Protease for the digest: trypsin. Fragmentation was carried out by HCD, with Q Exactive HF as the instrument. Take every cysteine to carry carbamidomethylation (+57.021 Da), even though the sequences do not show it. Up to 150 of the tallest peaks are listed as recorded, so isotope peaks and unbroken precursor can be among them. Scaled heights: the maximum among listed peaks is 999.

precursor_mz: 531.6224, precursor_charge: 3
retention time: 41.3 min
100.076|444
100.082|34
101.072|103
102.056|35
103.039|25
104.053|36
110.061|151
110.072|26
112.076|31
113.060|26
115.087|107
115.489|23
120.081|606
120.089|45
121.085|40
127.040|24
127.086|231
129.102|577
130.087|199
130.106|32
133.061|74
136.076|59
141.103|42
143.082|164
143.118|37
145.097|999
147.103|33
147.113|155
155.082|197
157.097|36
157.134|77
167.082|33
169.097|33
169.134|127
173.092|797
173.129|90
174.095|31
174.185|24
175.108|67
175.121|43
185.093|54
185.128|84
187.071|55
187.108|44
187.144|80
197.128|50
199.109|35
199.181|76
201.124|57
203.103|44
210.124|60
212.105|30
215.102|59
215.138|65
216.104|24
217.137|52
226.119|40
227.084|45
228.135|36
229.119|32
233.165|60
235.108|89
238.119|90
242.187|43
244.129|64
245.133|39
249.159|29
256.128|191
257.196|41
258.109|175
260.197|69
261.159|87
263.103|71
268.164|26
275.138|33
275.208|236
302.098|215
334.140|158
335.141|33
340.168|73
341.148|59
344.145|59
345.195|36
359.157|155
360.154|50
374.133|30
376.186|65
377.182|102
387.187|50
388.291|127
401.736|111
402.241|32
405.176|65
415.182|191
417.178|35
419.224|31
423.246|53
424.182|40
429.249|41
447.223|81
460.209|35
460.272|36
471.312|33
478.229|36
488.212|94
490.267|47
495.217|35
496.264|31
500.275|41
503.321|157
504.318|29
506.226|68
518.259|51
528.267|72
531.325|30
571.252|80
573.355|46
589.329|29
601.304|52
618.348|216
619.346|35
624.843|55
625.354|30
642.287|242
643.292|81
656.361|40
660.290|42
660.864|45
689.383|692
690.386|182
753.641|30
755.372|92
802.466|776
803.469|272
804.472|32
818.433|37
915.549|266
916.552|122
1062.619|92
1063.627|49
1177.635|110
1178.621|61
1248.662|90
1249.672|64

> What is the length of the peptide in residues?
Length: 15 residues.

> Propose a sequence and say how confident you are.
ATTAADFIIADDLKK
Posterior probability: 0.99
Other possibilities: nothing close

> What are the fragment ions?
- y1 +K, 147.113
- y2 +K, 275.208
- y3 +L, 388.291
- y4 +D, 503.321
- y5 +D, 618.348
- y6 +A, 689.383
- y6++, 345.195
- y7 +I, 802.466
- y7++, 401.736
- y8 +I, 915.549
- y9 +F, 1062.619
- y10 +D, 1177.635
- y10++, 589.329
- y11++ +A, 624.843
- b2 +AT, 173.092
- y1-H2O, 129.102
- y1-NH3, 130.087
- y2-H2O, 257.196
- b2-H2O, 155.082
- b3-H2O, 256.128
- b7-H2O, 660.290
- a2, 145.097
- int(AA-CO), 115.087
- int(AA), 143.082
- int(IA-CO), 157.134
- int(TT-CO), 175.108
- int(TT-H2O), 185.093
- int(IA), 185.128
- int(AD), 187.071
- int(DL-CO), 201.124
- int(TT), 203.103
- int(TAA-H2O), 226.119
- int(DL), 229.119
- int(FI-CO), 233.165
- int(DF-CO), 235.108
- int(LK), 242.187
- int(TAA), 244.129
- int(AAD), 258.109
- int(FI), 261.159
- int(DF), 263.103
- int(ADD), 302.098
- int(ADF), 334.140
- int(DDL), 344.145
- int(TAAD), 359.157
- int(DFI), 376.186
- int(AADF), 405.176
- int(IADD), 415.182
- int(ADFI), 447.223
- Imm-F, 120.081
- Imm-F isotope, 121.085
- y1-H2O isotope, 130.106
- b2 isotope, 174.095
- int(ADF) isotope, 335.141
- y7++ isotope, 402.241
- y5 isotope, 619.346
- y6 isotope, 690.386
- y7 isotope, 803.469
- y7 2nd isotope, 804.472
- y8 isotope, 916.552
- y9 isotope, 1063.627

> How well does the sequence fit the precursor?
The theoretical m/z is 531.6225, which gives an error of -0.2 ppm.

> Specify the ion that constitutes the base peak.
You are looking at a2 at m/z 145.097, which corresponds to the first 2 residues (AT), charge 1+, minus CO.